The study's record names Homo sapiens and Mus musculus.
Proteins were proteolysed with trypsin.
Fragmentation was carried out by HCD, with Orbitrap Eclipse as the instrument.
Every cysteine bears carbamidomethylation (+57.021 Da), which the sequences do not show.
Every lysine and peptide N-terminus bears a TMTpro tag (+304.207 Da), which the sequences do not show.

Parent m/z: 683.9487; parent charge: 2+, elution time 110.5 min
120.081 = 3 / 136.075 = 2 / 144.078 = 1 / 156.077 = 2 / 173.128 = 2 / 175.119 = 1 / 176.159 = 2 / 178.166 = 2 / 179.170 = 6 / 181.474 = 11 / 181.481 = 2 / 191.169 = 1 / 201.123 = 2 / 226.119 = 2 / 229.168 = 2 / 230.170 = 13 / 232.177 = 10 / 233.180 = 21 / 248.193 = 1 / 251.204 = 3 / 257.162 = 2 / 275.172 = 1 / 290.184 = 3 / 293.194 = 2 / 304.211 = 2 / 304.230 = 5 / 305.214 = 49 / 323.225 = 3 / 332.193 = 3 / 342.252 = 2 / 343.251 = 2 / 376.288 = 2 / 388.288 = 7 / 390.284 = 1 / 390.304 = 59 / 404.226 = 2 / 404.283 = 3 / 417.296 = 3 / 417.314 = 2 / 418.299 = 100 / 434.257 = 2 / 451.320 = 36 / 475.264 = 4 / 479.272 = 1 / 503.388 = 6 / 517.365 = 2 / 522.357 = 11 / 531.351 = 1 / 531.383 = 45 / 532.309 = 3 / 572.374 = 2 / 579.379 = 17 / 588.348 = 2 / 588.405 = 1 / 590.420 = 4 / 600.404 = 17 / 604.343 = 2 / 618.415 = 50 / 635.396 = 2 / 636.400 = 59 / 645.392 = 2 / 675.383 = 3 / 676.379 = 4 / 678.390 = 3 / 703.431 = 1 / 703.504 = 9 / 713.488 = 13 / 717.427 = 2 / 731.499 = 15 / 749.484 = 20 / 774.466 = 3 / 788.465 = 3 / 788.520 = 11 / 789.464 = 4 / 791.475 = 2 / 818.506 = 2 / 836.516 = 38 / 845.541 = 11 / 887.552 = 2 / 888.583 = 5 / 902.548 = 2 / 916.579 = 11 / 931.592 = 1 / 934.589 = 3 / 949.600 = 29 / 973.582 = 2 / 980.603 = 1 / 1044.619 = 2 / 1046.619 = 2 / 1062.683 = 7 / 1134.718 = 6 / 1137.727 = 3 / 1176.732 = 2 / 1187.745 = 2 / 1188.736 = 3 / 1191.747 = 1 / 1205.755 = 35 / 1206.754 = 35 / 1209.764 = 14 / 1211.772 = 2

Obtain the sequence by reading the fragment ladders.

The precursor, m/z 683.9487 with charge state 2+, has neutral mass 1365.883 Da.

y ions read from the C-terminal end; the starting point is water plus a proton (19.018):
y1 451.320: +432.302 = K(+304.21)
y2 522.357: +71.037 = A
y3 579.379: +57.022 = G
y4 636.400: +57.021 = G
y5 749.484: +113.084 = L/I
y6 836.516: +87.032 = S
y7 949.600: +113.084 = L/I
The last y ion falls 417.29 short of MH+, which corresponds to L/I with the terminal +304.21

Stepping through the b ions from the N-terminus, beginning from a proton (1.007):
b1 418.299: +417.292 = L/I with the terminal +304.21
b2 531.383: +113.084 = L/I
b3 618.415: +87.032 = S
b4 731.499: +113.084 = L/I
b5 788.520: +57.021 = G
b6 845.541: +57.021 = G
b7 916.579: +71.038 = A
End of the b ladder to MH+ - H2O: 432.30 = K(+304.21)

The peptide that matches is IISIGGAK, with a calculated mass of 1365.884 Da. The ladders do not distinguish L from I.

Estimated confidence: high
Ions assigned:
  418.299 b1
  390.304 a1
  636.400 y4
  618.415 b3
  305.214 whole tag
  531.383 b2
  836.516 y6
  451.320 y1
  949.600 y7
  749.484 y5
  600.404 b3-H2O
  579.379 y3
  731.499 b4
  713.488 b4-H2O
  845.541 b6
  916.579 b7
  788.520 b5
  522.357 y2
  703.504 a4
  503.388 a2
  888.583 a7
  590.420 a3
  818.506 y6-H2O
  201.123 IS internal
  173.128 IS-CO internal
  931.592 y7-H2O